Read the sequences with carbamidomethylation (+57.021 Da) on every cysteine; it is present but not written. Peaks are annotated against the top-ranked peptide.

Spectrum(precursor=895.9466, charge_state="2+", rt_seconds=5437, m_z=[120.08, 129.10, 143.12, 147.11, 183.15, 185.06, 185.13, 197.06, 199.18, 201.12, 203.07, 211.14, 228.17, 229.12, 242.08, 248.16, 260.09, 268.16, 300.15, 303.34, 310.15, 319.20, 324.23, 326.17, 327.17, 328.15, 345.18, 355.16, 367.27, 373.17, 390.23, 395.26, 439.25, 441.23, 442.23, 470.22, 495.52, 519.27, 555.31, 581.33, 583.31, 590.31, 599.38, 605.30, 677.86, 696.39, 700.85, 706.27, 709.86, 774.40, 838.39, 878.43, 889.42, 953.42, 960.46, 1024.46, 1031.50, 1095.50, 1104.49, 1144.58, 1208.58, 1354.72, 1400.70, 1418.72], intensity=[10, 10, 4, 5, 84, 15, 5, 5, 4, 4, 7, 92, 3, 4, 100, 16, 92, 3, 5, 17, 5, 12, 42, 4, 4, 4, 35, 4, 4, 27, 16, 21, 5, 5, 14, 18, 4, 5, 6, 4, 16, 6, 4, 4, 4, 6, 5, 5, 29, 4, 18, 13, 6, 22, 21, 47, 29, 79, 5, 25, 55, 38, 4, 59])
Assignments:
147.11,y1 +K
248.16,y2 +T
319.20,y3 +A
390.23,y4 +A
519.27,y5 +E
590.31,y6 +A
838.39,y8 +TM(ox)
953.42,y9 +D
1024.46,y10 +A
1095.50,y11 +A
1208.58,y12 +I
1418.72,y14 +PI
709.86,y14^2+
203.07,b2 +DS
260.09,b3 +G
373.17,b4 +L
470.22,b5 +P
583.31,b6 +I
696.39,b7 +I
129.10,y1-H2O
889.42,y9-CH4SO
960.46,y10-CH4SO
1031.50,y11-CH4SO
1144.58,y12-CH4SO
1354.72,y14-CH4SO
1400.70,y14-H2O
677.86,y14-CH4SO^2+
700.85,y14-H2O^2+
185.06,b2-H2O
242.08,b3-H2O
355.16,b4-H2O
345.18,a4
442.23,a5
555.31,a6
183.15,int(LP-CO)
185.13,int(IA)
211.14,int(LP)
268.16,int(GLP)
324.23,int(LPI)
395.26,int(PIIA)
581.33,int(PIIAAD)
Matches:
- DSGLPIIAADTM(ox)AEAATK (prob. 0.99)
Modified residues: oxidation on M12; Molecular formula: C75H127N19O29S; Matched intensity: 90%; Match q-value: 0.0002; Residues the ladder does not order: D1-S2, T11-M12

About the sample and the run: Proteolysis was carried out with trypsin. For these measurements the instrument was Q Exactive HF.